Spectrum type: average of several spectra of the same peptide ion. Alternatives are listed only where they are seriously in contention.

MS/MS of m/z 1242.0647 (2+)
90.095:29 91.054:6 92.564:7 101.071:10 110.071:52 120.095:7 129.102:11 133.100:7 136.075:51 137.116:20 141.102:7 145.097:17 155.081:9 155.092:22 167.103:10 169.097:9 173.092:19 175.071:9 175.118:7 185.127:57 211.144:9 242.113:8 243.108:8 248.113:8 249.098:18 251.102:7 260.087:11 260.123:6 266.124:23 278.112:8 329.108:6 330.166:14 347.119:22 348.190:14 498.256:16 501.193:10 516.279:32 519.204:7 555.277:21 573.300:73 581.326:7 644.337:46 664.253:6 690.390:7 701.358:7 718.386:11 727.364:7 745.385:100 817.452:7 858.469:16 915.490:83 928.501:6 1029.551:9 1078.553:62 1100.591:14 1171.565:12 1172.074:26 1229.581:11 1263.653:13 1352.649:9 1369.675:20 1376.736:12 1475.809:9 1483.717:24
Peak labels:
- 173.09: b_2+ +TA
- 260.12: b_3+ +S
- 519.20: b_6+ +SGD
- 155.08: b_2-H2O+
- 242.11: b_3-H2O+
- 501.19: b_6-H2O+
- 664.25: b_7-H2O+
- 145.10: a_2+
- 101.07: imm(Q)
- 136.08: imm(Y)
Ranked matches:
1. TASSGDYNK[+43.0058]NQYYGITAGPAYR[+43.0058] (60%)

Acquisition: The analysed material came from Escherichia coli. The fragments were produced by HCD.